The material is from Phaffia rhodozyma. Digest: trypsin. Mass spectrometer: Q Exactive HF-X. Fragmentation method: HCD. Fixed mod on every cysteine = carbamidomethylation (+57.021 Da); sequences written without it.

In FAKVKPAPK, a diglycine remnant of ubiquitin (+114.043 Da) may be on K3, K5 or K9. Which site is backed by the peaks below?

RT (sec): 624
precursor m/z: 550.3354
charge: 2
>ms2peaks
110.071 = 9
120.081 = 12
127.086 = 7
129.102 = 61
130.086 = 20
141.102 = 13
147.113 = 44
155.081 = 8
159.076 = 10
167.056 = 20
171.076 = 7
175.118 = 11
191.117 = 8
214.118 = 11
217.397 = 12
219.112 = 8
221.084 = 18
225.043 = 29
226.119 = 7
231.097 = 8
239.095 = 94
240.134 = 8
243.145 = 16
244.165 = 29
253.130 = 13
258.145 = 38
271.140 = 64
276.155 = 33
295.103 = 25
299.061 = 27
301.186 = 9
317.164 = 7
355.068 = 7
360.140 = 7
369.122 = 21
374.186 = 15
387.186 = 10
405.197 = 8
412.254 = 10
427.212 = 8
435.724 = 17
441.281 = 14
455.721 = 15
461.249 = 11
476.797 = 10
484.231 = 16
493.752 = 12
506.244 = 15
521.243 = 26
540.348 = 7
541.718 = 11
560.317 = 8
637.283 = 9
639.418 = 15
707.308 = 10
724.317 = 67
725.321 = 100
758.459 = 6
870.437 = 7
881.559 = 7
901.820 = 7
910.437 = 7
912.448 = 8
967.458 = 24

With the modification at K3, the peptide reads FAK[GG]VKPAPK. b3 at 461.249, b4 at 560.317 and y6 at 639.418: consistent with K3, not with K5. Ion evidence (y1 at 147.113, y2 at 244.165 and y6 at 639.418) fits K3, not K9.

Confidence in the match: 99%
Fragment matches: 120.081 -> Imm-F; 129.102 -> y1-H2O; 130.086 -> y1-NH3; 147.113 -> y1; 191.117 -> a2; 219.112 -> b2; 244.165 -> y2; 412.254 -> y4; 441.281 -> y7²⁺; 461.249 -> b3; 476.797 -> y8²⁺; 540.348 -> y5; 560.317 -> b4; 639.418 -> y6; 881.559 -> y7